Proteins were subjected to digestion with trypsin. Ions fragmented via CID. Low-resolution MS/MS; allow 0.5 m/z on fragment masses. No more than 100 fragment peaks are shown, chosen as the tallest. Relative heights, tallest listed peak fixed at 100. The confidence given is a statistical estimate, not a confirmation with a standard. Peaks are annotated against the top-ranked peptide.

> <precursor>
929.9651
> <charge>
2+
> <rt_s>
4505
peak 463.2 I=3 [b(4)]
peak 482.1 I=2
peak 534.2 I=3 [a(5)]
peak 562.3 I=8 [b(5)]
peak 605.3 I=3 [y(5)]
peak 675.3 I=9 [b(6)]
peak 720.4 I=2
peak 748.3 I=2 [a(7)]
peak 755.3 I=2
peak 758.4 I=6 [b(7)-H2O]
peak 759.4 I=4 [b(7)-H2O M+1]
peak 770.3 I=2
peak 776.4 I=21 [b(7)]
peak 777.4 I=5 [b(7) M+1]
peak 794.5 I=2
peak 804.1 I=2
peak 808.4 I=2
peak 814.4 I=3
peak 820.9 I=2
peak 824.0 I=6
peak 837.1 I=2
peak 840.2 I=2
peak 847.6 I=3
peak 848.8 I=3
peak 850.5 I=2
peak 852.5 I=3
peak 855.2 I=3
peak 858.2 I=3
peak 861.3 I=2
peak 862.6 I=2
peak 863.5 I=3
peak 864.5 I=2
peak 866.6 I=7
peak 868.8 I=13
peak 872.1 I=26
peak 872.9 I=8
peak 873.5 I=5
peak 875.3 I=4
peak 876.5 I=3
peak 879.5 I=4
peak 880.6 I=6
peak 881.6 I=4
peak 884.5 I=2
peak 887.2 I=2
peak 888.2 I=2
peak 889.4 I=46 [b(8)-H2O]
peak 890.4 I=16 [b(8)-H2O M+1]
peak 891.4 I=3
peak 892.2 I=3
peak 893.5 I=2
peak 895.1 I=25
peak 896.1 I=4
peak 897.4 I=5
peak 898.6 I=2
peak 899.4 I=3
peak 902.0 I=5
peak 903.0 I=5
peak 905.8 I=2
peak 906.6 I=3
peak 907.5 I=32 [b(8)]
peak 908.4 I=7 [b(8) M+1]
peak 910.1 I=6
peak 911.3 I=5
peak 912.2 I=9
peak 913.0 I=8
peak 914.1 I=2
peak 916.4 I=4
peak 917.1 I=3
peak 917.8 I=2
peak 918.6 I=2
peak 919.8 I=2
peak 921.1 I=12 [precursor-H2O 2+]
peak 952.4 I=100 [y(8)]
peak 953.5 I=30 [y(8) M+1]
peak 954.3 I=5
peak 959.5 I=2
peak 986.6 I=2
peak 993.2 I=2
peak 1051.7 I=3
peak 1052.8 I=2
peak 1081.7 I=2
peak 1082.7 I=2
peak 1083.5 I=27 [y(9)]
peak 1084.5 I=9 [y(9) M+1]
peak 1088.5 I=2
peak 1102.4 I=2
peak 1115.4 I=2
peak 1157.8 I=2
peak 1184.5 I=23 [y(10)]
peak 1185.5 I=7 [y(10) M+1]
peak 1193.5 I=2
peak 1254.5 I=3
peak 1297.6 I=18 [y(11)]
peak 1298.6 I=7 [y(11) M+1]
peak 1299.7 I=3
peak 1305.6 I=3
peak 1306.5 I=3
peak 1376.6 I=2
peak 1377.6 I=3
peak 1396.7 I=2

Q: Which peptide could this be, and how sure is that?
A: GYELVLTMPSYTSLER
Match confidence: high